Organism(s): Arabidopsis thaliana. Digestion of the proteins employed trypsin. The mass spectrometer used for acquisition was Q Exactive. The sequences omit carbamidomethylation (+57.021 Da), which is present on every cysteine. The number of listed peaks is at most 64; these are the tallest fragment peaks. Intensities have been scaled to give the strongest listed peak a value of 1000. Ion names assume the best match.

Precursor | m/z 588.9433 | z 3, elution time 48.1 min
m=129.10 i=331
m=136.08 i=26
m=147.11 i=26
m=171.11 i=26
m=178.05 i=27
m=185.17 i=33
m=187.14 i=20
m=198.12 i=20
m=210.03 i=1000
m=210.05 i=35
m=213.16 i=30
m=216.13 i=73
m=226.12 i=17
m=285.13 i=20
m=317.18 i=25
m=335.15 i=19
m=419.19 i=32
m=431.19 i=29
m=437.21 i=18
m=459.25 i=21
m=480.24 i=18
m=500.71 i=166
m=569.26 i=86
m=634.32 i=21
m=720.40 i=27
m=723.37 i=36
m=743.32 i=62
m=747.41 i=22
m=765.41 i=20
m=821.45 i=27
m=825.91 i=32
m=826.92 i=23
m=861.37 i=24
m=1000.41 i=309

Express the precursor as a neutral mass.
The calculation (m/z − 1.00728) × 3 returns 1763.808 Da.

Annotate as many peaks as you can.
335.15 (y2) | 569.26 (y4) | 285.13 (y4^2) | 743.32 (y6) | 1000.41 (y8) | 500.71 (y8^2) | 216.13 (b2) | 317.18 (b3) | 480.24 (b4) | 765.41 (b7) | 198.12 (b2-H2O) | 634.32 (b6-H2O) | 747.41 (b7-H2O) | 136.08 (Imm-Y)

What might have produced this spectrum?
{"SKTYATIPCSSPHCR": 0.99}

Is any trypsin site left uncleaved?
Missed sites: 1, after K2.